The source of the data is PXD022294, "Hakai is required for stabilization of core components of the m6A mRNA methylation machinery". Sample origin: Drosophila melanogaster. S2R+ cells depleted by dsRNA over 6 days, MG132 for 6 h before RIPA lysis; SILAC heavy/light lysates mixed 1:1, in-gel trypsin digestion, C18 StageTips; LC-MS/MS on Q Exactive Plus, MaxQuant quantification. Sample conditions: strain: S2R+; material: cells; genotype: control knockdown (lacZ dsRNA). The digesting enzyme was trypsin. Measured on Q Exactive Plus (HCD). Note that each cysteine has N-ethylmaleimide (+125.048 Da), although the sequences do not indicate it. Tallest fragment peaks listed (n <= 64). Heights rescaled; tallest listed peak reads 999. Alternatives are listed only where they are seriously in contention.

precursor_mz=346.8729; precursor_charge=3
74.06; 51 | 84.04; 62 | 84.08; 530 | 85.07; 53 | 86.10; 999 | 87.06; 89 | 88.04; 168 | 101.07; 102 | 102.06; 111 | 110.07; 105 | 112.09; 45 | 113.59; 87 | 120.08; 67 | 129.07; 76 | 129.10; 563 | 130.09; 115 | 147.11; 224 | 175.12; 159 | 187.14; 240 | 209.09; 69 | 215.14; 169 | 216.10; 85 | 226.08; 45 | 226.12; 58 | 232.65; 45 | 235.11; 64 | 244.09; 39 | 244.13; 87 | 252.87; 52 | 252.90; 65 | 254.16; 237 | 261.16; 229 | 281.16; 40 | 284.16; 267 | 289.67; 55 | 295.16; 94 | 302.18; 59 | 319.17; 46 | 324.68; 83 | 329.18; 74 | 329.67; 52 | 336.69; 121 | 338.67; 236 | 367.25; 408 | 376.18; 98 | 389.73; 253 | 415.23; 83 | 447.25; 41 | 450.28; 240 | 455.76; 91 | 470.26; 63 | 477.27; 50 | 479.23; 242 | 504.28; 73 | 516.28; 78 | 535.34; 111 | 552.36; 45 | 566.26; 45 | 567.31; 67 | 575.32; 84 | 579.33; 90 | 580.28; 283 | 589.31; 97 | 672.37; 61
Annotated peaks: 74.06 -> y1²⁺, 84.08 -> imm. K-NH3, 86.10 -> imm. L/I, 87.06 -> imm. N, 88.04 -> imm. D, 112.09 -> imm. R-NH3, 129.10 -> y1-H2O, 130.09 -> y1-NH3, 147.11 -> y1, 175.12 -> b3-H2O²⁺, 232.65 -> b4²⁺, 244.13 -> y2-NH3, 254.16 -> b2, 261.16 -> y2, 336.69 -> y6²⁺, 367.25 -> b3, 376.18 -> y3, 389.73 -> b7²⁺, 504.28 -> y4, 535.34 -> b5, 575.32 -> y5, 672.37 -> y6
Candidate: RPLPAKDNK
Assignment confidence: 0.99
Modified residues: none
Molecular formula: C45H79N15O13
Calculated mass: 1037.5982 Da
Error: -1.3 ppm
Explained intensity: 54%
Cleavages seen: 7 of 8
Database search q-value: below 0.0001
Neutral mass: 1037.597 Da